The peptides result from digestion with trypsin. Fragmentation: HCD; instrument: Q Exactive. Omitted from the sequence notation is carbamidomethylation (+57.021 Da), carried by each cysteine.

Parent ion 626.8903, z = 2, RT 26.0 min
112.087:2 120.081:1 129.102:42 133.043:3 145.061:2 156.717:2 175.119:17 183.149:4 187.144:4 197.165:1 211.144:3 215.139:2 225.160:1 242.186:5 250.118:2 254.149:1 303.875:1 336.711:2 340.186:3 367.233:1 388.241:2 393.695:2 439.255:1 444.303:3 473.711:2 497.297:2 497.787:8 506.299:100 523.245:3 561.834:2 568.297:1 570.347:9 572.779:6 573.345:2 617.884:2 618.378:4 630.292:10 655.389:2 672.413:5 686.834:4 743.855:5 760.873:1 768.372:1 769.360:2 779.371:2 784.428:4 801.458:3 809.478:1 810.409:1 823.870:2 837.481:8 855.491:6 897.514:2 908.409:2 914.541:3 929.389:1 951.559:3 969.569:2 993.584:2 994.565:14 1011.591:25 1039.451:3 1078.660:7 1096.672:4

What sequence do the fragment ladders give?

The precursor has m/z 626.8903 and charge 2+, which gives a neutral mass of 1251.766 Da.

Reading the y ions from the C-terminus, with water plus a proton (19.018) as the start:
y1 175.119: +156.101 = R
y3 444.303: +269.184 = possibly L/I + R
y4 573.345: +129.042 = E
y5 672.413: +99.068 = V
y6 801.458: +129.045 = E
y7 914.541: +113.083 = L/I
y8 1011.591: +97.050 = P
What is left from the last y ion to MH+: 241.18 = possibly K + L/I

b series, reading in from the N-terminus, initial value a proton (1.007):
b2 242.186: +241.179 = possibly K + L/I
b(n) 809.478: +567.292 = a gap of unknown composition
b(n) 1078.660: +269.182 = possibly L/I + R
MH+ - H2O - last b ion: 156.10 = R

From these steps alone: (241.179 Da)PLEVE(269.182 Da)R. Read L as L or I.

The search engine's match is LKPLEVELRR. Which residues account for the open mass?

Gap 241.179 -> LK (241.179)
Gap 269.182 -> LR (269.185)
Peptide mass: 1251.766 Da (calculated).

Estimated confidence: confident, 99%
Matched peaks: 506.30 is y8^2+ | 1011.59 is y8 | 175.12 is y1 | 994.57 is y8-NH3 | 570.35 is y9^2+ | 497.79 is y8-NH3^2+ | 1078.66 is b9 | 242.19 is b2 | 672.41 is y5 | 618.38 is prec-NH3^2+ | 183.15 is PL-CO internal | 784.43 is y6-NH3 | 340.19 is PLE internal | 801.46 is y6 | 444.30 is y3 | 211.14 is PL internal | 914.54 is y7 | 112.09 is immonium R-NH3 | 561.83 is y9-NH3^2+ | 993.58 is y8-H2O | 897.51 is y7-NH3 | 497.30 is y8-H2O^2+ | 617.88 is prec-H2O^2+ | 573.35 is y4 | 655.39 is y5-NH3 | 336.71 is y5^2+ | 809.48 is b7 | 225.16 is b2-NH3 | 568.30 is PLEVE internal | 439.26 is PLEV internal